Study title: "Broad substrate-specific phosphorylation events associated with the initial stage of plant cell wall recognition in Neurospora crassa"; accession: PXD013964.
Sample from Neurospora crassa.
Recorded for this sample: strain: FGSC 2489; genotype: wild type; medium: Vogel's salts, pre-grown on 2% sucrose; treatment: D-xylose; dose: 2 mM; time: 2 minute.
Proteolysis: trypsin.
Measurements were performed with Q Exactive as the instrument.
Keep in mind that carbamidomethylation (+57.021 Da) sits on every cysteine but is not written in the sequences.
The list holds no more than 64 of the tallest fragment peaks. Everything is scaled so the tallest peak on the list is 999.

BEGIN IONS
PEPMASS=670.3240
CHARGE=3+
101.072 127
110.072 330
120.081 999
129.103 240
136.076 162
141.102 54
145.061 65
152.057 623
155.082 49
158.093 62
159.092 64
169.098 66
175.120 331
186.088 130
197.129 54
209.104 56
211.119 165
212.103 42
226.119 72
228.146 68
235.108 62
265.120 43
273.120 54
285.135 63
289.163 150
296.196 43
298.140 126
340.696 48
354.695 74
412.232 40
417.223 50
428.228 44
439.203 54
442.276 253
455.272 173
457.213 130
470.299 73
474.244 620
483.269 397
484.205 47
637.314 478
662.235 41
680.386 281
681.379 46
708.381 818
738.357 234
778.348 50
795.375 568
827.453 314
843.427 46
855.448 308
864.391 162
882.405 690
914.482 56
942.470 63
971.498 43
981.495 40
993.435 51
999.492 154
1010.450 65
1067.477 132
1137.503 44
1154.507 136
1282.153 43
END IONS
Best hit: ARPSAPGAFSGQSGTYGQGGR
Reliability: very strong
Alternatives: nothing close
Mods: none
Elemental formula: C84H129N29O29
Monoisotopic mass: 2007.9511 Da
Precursor mass error: -0.5 ppm
Matched intensity: 79%
Bonds covered: 15 of 20
Taxon: Neurospora crassa
Measured neutral mass: 2007.950 Da
Ions assigned: 101.072 = imm. Q, 120.081 = imm. F, 136.076 = imm. Y, 141.102 = int(AP-CO), 145.061 = int(SG), 155.082 = int(PG), 158.093 = y1-NH3, 169.098 = int(AP), 175.120 = y1, 186.088 = int(GQ), 211.119 = b2-NH3, 226.119 = int(APG), 228.146 = b2, 235.108 = int(FS), 265.120 = int(TY), 273.120 = int(SGQ), 289.163 = y3, 354.695 = b8²⁺, 412.232 = b4, 417.223 = y4, 428.228 = b9²⁺, 455.272 = a5, 457.213 = y5-NH3, 474.244 = y5, 483.269 = b5, 637.314 = y6, 680.386 = a8, 708.381 = b8, 738.357 = y7, 778.348 = y8-NH3, 795.375 = y8, 827.453 = a9, 855.448 = b9, 864.391 = y9-H2O, 882.405 = y9, 914.482 = a10, 942.470 = b10, 981.495 = b11-H2O, 993.435 = y10-NH3, 999.492 = b11, 1010.450 = y10, 1067.477 = y11, 1137.503 = y12-NH3, 1154.507 = y12